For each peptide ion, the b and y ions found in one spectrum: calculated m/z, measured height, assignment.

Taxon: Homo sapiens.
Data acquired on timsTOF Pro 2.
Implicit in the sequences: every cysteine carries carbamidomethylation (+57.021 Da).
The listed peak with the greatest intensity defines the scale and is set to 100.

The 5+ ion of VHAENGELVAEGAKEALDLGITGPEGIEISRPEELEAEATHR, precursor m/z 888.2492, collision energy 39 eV
437.214 68 b4+
528.259 65 y9++
641.307 35 y11++
684.342 47 y6+
737.321 60 b7+
762.874 59 y13++
803.397 37 b16++
813.385 37 y7+
850.405 40 b8+
883.937 94 y15++
917.453 100 b18++
949.474 35 b9+
968.990 68 y17++
973.995 70 b19++
1002.505 71 b20++
1033.511 65 y18++
1055.512 31 y9+
1059.047 82 b21++
1082.037 64 y19++
1109.571 89 b22++
1110.548 90 y20++
1138.082 12 b23++
1149.553 25 b11+
1161.072 53 y21++
1277.612 34 b13+

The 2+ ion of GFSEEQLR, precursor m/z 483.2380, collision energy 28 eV
205.097 4 b2+
288.203 7 y2+
292.129 1 b3+
416.262 10 y3+
421.172 4 b4+
545.304 37 y4+
674.347 27 y5+
678.273 1 b6+
761.379 100 y6+
908.447 1 y7+

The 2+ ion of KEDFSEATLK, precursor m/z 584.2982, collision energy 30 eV
258.145 49 b2+
260.197 23 y2+
361.245 61 y3+
373.172 39 b3+
432.282 32 y4+
520.240 35 b4+
561.324 42 y5+
607.272 34 b5+
648.356 48 y6+
736.315 14 b6+
795.425 66 y7+
807.352 47 b7+
908.400 61 b8+
910.452 100 y8+
1021.484 41 b9+
1039.494 41 y9+

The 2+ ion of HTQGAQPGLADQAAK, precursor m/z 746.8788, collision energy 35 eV
218.150 93 y2+
289.187 73 y3+
367.172 57 b3+
495.231 100 b5+
603.310 33 y6+
623.290 29 b6+
716.394 45 y7+
720.342 55 b7+
870.468 55 y9+
961.485 66 b10+
1069.564 43 y11+
1076.512 25 b11+
1254.644 21 y13+
1355.691 43 y14+

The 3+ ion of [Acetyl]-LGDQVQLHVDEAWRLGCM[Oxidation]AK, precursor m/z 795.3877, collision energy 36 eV
365.185 90 y3+
555.277 63 b5+
695.321 21 y6+
726.342 58 y12++
794.872 45 y13++
796.420 100 b7+
845.421 73 b14++
1010.489 43 b17++
1086.520 54 y18++
1108.539 41 y9+

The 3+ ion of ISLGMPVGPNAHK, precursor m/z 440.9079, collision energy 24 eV
312.167 44 y6++
355.209 28 y3+
371.229 40 b4+
410.227 54 y8++
469.252 27 y4+
502.269 52 b5+
504.258 26 y10++
560.800 69 y11++
566.305 46 y5+
587.805 36 b12++
599.322 28 b6+
604.316 34 y12++
623.326 78 y6+
722.394 55 y7+
819.447 100 y8+
950.488 29 y9+
1007.509 30 y10+

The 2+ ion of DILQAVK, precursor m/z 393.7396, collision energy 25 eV
246.181 7 y2+
317.218 17 y3+
445.277 33 y4+
541.298 13 b5+
558.361 100 y5+
671.445 14 y6+

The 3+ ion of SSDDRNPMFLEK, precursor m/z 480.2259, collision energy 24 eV
382.704 45 y6++
439.726 10 y7++
536.308 29 y4+
561.226 21 b5+
575.290 27 y9++
632.803 100 y10++
667.348 20 y5+
675.269 48 b6+
676.319 62 y11++
764.401 19 y6+
903.362 11 b8+

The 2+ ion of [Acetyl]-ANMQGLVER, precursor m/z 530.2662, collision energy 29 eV
228.098 11 b2+
304.162 34 y2+
359.138 13 b3+
403.230 33 y3+
487.197 10 b4+
516.314 14 y4+
544.218 15 b5+
573.336 100 y5+
657.302 8 b6+
701.394 88 y6+
832.435 19 y7+
885.413 3 b8+
946.477 7 y8+

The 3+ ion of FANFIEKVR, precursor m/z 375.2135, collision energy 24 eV
333.156 43 b3+
402.282 79 y3+
453.264 82 y7++
488.782 50 y8++
531.325 71 y4+
644.409 100 y5+
791.477 44 y6+
905.520 47 y7+

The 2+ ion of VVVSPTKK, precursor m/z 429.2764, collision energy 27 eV
199.144 5 b2+
275.208 3 y2+
298.213 7 b3+
376.255 3 y3+
385.245 2 b4+
473.308 22 y4+
560.340 36 y5+
659.409 100 y6+
758.477 14 y7+

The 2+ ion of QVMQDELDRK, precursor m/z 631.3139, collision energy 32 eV
228.134 55 b2+
303.214 57 y2+
359.175 63 b3+
531.325 100 y4+
602.260 25 b5+
660.367 53 y5+
731.303 57 b6+
775.394 63 y6+
903.453 51 y7+
959.414 65 b8+
1034.494 68 y8+
1115.515 78 b9+
1133.562 24 y9+

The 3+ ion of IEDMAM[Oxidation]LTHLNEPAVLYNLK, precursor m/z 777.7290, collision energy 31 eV
243.134 25 b2+
358.161 71 b3+
459.276 34 y8++
489.201 23 b4+
560.238 5 b5+
580.819 29 y10++
586.278 32 b10++
643.299 76 b11++
650.387 22 y5+
705.891 32 y12++
707.274 14 b6+
707.821 100 b12++
749.456 27 y6+
756.347 31 b13++
756.414 41 y13++
791.866 31 b14++
812.956 27 y14++
820.358 28 b7+
820.493 18 y7+
841.400 13 b15++
886.474 41 y15++
897.942 36 b16++
917.545 17 y8+
921.406 27 b8+
921.993 37 y16++
987.513 36 y17++
1045.026 69 y18++
1046.588 5 y9+
1109.548 29 y19++
1160.631 5 y10+
1285.592 21 b11+